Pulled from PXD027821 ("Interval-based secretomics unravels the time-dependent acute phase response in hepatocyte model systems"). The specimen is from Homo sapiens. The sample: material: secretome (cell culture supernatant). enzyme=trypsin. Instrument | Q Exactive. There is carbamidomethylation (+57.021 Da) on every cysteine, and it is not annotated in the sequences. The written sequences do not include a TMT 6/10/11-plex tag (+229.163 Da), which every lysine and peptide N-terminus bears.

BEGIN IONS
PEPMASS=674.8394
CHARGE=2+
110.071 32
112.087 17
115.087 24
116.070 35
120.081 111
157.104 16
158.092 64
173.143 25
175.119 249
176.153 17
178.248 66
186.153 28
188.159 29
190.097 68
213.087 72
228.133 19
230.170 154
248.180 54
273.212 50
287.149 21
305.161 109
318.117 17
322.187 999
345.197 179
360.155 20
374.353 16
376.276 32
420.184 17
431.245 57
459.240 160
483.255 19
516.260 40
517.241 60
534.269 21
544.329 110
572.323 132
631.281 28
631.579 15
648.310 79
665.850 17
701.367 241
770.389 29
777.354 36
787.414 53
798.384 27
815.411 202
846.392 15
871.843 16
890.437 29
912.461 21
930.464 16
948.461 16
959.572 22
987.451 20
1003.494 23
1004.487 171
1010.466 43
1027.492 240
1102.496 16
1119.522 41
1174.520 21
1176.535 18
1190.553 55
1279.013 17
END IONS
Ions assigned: 112.087 [imm R-NH3] | 120.081 [imm F] | 158.092 [y1-NH3] | 175.119 [y1] | 213.087 [int(PD)] | 228.133 [int(NL)] | 230.170 [tag ion] | 305.161 [y2-NH3] | 322.187 [y2] | 345.197 [b1] | 360.155 [int(PDF)] | 420.184 [y3-NH3] | 431.245 [a2] | 459.240 [b2] | 516.260 [y4-H2O] | 517.241 [y4-NH3] | 534.269 [y4] | 544.329 [a3] | 572.323 [b3] | 631.281 [y5-NH3] | 648.310 [y5] | 701.367 [b4] | 777.354 [y6] | 787.414 [a5] | 798.384 [b5-NH3] | 815.411 [b5] | 890.437 [y7] | 912.461 [b6] | 987.451 [y8-NH3] | 1004.487 [y8] | 1010.466 [b7-NH3] | 1027.492 [b7]
Putative peptide: DNLENPDFR, 0.99
Modified residues: only the fixed ones
Molecular formula: C55[13C]4H90N15[15N]O20
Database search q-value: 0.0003
Source protein: 1-phosphatidylinositol 4,5-bisphosphate phosphodiesterase gamma-2 (PLCG2, P16885)
Location: 945-953
Organism: Homo sapiens
Stretches of unproven order: none